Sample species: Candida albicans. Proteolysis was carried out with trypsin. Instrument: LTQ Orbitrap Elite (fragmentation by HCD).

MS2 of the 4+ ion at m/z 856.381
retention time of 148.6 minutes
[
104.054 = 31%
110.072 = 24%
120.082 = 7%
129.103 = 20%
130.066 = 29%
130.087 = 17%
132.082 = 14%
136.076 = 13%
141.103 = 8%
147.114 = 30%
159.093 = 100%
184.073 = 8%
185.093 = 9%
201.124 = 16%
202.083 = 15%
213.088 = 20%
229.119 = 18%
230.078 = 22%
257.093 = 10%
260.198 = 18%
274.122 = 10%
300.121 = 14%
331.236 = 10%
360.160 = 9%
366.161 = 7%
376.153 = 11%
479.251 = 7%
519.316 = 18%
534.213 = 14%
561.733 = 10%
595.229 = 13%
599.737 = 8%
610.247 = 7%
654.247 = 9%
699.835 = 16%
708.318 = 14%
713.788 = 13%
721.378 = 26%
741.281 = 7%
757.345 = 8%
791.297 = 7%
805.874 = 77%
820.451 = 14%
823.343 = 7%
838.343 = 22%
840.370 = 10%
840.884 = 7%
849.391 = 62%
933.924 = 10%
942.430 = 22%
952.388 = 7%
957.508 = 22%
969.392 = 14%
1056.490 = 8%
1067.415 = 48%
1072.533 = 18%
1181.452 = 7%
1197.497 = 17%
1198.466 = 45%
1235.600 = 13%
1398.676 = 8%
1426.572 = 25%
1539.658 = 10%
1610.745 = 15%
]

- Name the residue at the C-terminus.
  The residue is lysine (K).

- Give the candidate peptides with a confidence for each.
  NDPMHIDEDMLDLWSPDYYDHVSDSTALK
Conf.: almost certain

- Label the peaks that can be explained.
  m/z 104.054: immonium M
m/z 110.072: immonium H
m/z 129.103: y1-H2O
m/z 130.087: y1-NH3
m/z 136.076: immonium Y
m/z 147.114: y1
m/z 159.093: immonium W
m/z 185.093: SP internal
m/z 201.124: ID-CO internal
m/z 202.083: a2
m/z 213.088: DP internal
m/z 229.119: ID internal
m/z 230.078: b2
m/z 260.198: y2
m/z 274.122: WS internal
m/z 300.121: SPD internal
m/z 331.236: y3
m/z 360.160: DML internal
m/z 366.161: PMH internal
m/z 376.153: PDY internal
m/z 479.251: y9++
m/z 519.316: y5
m/z 534.213: b9++
m/z 595.229: b5
m/z 599.737: b10++
m/z 654.247: PDYYD internal
m/z 699.835: y12++
m/z 708.318: b6
m/z 713.788: b12++
m/z 721.378: y7
m/z 757.345: y13++
m/z 805.874: y14++
m/z 820.451: y8
m/z 823.343: b7
m/z 840.884: y15-NH3++
m/z 849.391: y15++
m/z 933.924: y16-NH3++
m/z 942.430: y16++
m/z 952.388: b8
m/z 957.508: y9
m/z 1056.490: y18++
m/z 1067.415: b9
m/z 1072.533: y10
m/z 1198.466: b10
m/z 1235.600: y11
m/z 1426.572: b12
m/z 1539.658: b13
m/z 1610.745: y14

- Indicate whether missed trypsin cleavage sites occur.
  None present.